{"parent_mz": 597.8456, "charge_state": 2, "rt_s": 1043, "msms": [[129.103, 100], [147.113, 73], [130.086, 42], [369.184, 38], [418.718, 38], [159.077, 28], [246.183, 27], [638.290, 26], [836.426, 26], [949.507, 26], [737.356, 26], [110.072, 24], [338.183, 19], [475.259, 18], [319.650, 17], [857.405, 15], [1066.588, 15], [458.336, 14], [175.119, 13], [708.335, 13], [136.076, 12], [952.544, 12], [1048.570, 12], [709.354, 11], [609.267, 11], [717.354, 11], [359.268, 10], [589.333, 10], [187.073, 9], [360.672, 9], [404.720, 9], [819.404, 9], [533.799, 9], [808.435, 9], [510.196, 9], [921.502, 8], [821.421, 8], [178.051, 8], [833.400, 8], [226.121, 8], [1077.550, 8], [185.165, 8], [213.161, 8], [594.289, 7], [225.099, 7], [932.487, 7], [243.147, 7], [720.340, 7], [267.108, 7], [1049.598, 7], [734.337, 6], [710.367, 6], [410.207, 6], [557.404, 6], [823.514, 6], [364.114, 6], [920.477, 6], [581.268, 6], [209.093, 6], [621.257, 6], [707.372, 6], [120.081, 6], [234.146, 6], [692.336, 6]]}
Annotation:
ion	m/z
y1-H2O	129.103
y1	147.113
y1-NH3	130.086
b6++	369.184
b7++	418.718
y2	246.183
b5	638.290
b7	836.426
b8	949.507
b6	737.356
imm. H	110.072
b8++	475.259
b5++	319.650
y9	1066.588
y4	458.336
y8	952.544
b9	1048.570
y3	359.268
precursor-NH3++	589.333
b6-NH3++	360.672
b7-NH3	819.404
y9++	533.799
a7	808.435
int. NEEH	510.196
b2-NH3	226.121
int. VL-CO	185.165
int. VL	213.161
b8-NH3	932.487
b2	243.147
b6-NH3	720.340
int. EH	267.108
b7-NH3++	410.207
y5	557.404
y7	823.514
b5-NH3	621.257
Sequence: KNEEHVVLVK, probability 99%
Molecular formula: C53H91N15O16 | Intensity explained: 71% | Cleavages seen: 8 of 9

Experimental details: Protease: trypsin. Fragmentation was carried out by HCD.